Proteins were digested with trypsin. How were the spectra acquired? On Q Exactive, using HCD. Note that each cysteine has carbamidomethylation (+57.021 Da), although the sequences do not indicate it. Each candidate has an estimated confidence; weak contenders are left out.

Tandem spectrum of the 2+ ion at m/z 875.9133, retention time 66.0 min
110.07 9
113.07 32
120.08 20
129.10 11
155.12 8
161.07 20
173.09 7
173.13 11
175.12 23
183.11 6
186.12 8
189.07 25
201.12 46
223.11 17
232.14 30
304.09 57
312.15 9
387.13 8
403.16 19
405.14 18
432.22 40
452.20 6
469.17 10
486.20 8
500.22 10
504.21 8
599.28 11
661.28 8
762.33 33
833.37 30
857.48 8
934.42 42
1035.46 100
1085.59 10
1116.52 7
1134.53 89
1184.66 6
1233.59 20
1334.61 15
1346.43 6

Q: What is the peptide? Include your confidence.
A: GMDITVVTTATNDAEGR
How sure: very likely, 95%
Other candidates: nothing close

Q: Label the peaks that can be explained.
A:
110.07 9 unassigned
113.07 32 unassigned
120.08 20 unassigned
129.10 11 unassigned
155.12 8 unassigned
161.07 20 a(2)
173.09 7 internal-TA
173.13 11 internal-TV-CO
175.12 23 y(1)
183.11 6 internal-TV-H2O
186.12 8 unassigned
189.07 25 b(2)
201.12 46 internal-TV
223.11 17 unassigned
232.14 30 y(2)
304.09 57 b(3)
312.15 9 unassigned
387.13 8 unassigned
403.16 19 unassigned
405.14 18 unassigned
432.22 40 y(4)
452.20 6 unassigned
469.17 10 unassigned
486.20 8 unassigned
500.22 10 b(5)-H2O
504.21 8 unassigned
599.28 11 b(6)-H2O
661.28 8 y(6)
762.33 33 y(7)
833.37 30 y(8)
857.48 8 unassigned
934.42 42 y(9)
1035.46 100 y(10)
1085.59 10 unassigned
1116.52 7 y(11)-H2O
1134.53 89 y(11)
1184.66 6 unassigned
1233.59 20 y(12)
1334.61 15 unassigned
1346.43 6 unassigned

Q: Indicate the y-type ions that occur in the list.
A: y1, y2, y4, y6, y7, y8, y9, y10, y11 and y12.